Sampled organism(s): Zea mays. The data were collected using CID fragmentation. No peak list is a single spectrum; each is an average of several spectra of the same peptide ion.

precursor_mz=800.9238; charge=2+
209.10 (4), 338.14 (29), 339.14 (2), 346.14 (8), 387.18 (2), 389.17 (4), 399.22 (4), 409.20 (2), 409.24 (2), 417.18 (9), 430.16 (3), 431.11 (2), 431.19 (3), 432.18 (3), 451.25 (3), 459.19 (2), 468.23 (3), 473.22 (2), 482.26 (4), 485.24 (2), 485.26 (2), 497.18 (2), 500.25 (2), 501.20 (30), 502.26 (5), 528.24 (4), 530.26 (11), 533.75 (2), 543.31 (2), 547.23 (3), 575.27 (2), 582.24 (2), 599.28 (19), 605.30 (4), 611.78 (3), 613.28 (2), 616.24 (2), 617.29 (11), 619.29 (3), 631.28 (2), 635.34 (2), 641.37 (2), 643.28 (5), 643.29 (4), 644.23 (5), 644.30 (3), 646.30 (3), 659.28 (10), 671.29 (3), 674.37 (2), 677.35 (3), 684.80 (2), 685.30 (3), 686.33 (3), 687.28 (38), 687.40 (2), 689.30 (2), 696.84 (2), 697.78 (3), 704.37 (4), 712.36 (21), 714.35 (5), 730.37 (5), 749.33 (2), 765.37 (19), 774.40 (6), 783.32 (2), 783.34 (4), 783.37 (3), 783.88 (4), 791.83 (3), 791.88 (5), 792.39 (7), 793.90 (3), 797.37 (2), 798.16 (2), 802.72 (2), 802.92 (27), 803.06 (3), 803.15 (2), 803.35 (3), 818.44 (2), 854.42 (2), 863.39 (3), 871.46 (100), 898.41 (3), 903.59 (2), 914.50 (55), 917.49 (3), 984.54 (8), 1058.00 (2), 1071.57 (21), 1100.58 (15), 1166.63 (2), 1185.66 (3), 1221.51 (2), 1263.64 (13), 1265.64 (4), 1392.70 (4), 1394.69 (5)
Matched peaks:
y3 +LYR	451.25
y5 +PE	677.35
y6 +P	774.40
y7 +P	871.46
y8 +L	984.54
y9 +S	1071.57
b3 +MVD	346.14
b4 +A	417.18
b5 +I	530.26
b6 +S	617.29
b7 +L	730.37
b12	1263.64
y7-NH3	854.42
y10-H2O	1166.63
b6-H2O	599.28
b7-H2O	712.36
a4	389.17
a5	502.26
precursor-NH3^2	792.39
DAIS internal	387.18
VDAI internal	399.22
Candidates:
- MVDAISLPPPELYR: 99%
Formula: C73H117N17O21S; Explained intensity: 39%; Residues whose order the peaks leave open: M1-D3, P10-E11, Y13-R14